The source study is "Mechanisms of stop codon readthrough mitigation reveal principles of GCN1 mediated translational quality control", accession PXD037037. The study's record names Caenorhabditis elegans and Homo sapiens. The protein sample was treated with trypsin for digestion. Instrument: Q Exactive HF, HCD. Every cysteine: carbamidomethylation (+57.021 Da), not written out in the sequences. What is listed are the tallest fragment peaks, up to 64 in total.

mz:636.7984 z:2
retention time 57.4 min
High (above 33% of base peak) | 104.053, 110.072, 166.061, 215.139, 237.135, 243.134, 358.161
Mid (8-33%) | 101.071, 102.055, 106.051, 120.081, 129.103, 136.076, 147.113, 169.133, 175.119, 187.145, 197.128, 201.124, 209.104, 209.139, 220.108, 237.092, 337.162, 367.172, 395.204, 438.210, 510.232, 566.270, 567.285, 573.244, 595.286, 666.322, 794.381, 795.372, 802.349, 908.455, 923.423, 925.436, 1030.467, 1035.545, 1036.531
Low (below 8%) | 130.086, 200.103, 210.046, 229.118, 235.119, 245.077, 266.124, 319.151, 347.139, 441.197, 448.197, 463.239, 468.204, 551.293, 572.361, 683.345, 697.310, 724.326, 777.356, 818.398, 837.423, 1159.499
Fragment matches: imm(Q) at 101.071; imm(E) at 102.055; imm(M) at 104.053; y1 at 106.051; imm(H) at 110.072; int(AQ) at 200.103; int(DL-CO) at 201.124; int(HA) at 209.104; a2 at 215.139; int(DL) at 229.118; y2 at 237.092; b2 at 243.134; int(ED) at 245.077; int(QH) at 266.124; int(QHA) at 337.162; y3-H2O at 347.139; b3 at 358.161; int(TQH) at 367.172; int(TQHA) at 438.210; int(HAQM) at 468.204; y5 at 573.244; y7 at 802.349; b7 at 837.423; b8 at 908.455; y9 at 1030.467; y10 at 1159.499
Possible sequences:
1) IEDLTQHAQMS (confidence 99%)
Monoisotopic mass: 1271.5816 Da
Intensity explained: 52%
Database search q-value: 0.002
From protein: Nascent polypeptide-associated complex subunit alpha (icd-2, Q86S66)
Residues: 114-124
Species: Caenorhabditis elegans
Observed mass: 1271.582 Da
Stretches of unproven order: T5-Q6